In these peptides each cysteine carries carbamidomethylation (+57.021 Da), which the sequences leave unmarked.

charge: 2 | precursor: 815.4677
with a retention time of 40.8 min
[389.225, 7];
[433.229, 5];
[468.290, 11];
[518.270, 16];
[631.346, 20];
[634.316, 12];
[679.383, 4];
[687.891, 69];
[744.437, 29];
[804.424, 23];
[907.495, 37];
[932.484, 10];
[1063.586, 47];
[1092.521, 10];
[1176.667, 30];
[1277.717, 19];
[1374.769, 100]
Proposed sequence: AAIPTIK(fo)YLIENGAK
ID confidence: fairly confident, 90%
Chemical formula: C75H124N18O22
Calculated monoisotopic mass: 1628.9138 Da
Precursor error: +4.3 ppm
Intensity explained: 79%
Cleavages seen: 7 of 14
Source protein: Phosphoglycerate kinase 1, chloroplastic (PGK1, Q9LD57)
Location: 119-133
Taxon: Arabidopsis thaliana
Labelled peaks: 1374.77 -> y12; 687.89 -> y12++; 1063.59 -> y9; 907.50 -> y8; 1176.67 -> y10; 744.44 -> y7; 631.35 -> y6; 1277.72 -> y11; 679.38 -> y12-NH3++

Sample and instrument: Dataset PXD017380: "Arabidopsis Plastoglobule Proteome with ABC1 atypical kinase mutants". The biological material was derived from Arabidopsis thaliana. Sample details: strain: Col-0; time: 2.5 weeks growth; medium: soil, 16 hour photoperiod. The proteins had been digested by trypsin. MS/MS acquired on Q Exactive.